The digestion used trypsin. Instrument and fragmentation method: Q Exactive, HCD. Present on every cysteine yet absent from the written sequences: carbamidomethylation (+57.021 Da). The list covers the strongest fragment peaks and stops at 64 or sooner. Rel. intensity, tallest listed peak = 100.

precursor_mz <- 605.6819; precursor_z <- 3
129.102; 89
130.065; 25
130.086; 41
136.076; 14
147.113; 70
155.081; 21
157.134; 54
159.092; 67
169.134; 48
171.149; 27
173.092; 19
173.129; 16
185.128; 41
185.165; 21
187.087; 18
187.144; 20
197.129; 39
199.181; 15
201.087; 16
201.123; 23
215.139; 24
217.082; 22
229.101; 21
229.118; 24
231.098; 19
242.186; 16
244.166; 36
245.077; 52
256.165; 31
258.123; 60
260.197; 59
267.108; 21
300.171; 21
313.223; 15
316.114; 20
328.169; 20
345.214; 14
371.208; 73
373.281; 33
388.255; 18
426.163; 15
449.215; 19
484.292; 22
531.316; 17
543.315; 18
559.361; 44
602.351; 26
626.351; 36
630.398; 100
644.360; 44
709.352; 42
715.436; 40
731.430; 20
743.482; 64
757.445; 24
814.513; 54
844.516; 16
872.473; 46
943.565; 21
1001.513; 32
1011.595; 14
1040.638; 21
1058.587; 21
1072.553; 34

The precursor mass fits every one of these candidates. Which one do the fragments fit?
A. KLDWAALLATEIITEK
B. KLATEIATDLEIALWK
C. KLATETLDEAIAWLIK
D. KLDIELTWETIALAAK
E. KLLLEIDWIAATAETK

C fits best. Matched ions (b and y): 2 for A, 5 for B, 18 for C, 3 for D and 3 for E.

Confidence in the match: near certain, 99%
Annotated peaks: 147.113 (y1), 260.197 (y2), 373.281 (y3), 187.144 (y3++), 559.361 (y4), 630.398 (y5), 743.482 (y6), 814.513 (y7), 943.565 (y8), 1058.587 (y9), 242.186 (b2), 313.223 (b3), 543.315 (b5), 644.360 (b6), 757.445 (b7), 872.473 (b8), 1001.513 (b9), 1072.553 (b10), 129.102 (y1-H2O), 130.086 (y1-NH3), 626.351 (b6-H2O), 155.081 (int(AT-H2O)), 157.134 (int(LA-CO)), 173.092 (int(AT)), 185.128 (int(LA)), 197.129 (int(TL-H2O)), 201.087 (int(EA)), 201.123 (int(LD-CO)), 215.139 (int(TL)), 217.082 (int(DE-CO)), 229.118 (int(LD)), 231.098 (int(TE)), 245.077 (int(DE)), 256.165 (int(AIA)), 258.123 (int(AW)), 300.171 (int(WL)), 316.114 (int(DEA)), 371.208 (int(IAW)), 484.292 (int(IAWL)), 159.092 (imm. W)